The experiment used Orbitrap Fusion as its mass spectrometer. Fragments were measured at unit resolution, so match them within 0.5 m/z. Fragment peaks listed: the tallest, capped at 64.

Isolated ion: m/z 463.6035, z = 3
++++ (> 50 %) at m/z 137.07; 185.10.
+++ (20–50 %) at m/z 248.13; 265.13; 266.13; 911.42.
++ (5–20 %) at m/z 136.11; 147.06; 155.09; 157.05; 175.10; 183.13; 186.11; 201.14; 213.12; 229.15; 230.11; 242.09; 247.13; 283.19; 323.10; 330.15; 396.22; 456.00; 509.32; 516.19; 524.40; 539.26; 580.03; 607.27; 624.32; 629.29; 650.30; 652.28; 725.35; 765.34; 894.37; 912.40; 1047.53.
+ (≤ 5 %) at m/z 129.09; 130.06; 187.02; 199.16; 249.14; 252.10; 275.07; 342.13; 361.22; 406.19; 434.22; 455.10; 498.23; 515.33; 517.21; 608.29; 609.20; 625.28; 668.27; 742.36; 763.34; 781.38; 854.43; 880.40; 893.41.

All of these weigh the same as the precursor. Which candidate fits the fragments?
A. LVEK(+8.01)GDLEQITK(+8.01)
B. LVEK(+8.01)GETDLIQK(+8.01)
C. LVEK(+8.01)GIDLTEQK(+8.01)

Chosen: B (LVEK(+8.01)GETDLIQK(+8.01)). Matches among the b and y ions: 13 for A, 15 for B and 10 for C.

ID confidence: very high
Peak labels:
| m/z | ion |
|---|---|
| 155.09 | y1+ |
| 283.19 | y2+ |
| 396.22 | y3+ |
| 509.32 | y4+ |
| 624.32 | y5+ |
| 725.35 | y6+ |
| 854.43 | y7+ |
| 911.42 | y8+ |
| 1047.53 | y9+ |
| 524.40 | y9++ |
| 213.12 | b2+ |
| 342.13 | b3+ |
| 765.34 | b7+ |
| 880.40 | b8+ |
| 137.07 | y1-H2O+ |
| 265.13 | y2-H2O+ |
| 266.13 | y2-NH3+ |
| 607.27 | y5-NH3+ |
| 893.41 | y8-H2O+ |
| 185.10 | a2+ |
| 625.28 | y5+ isotope |
| 912.40 | y8+ isotope |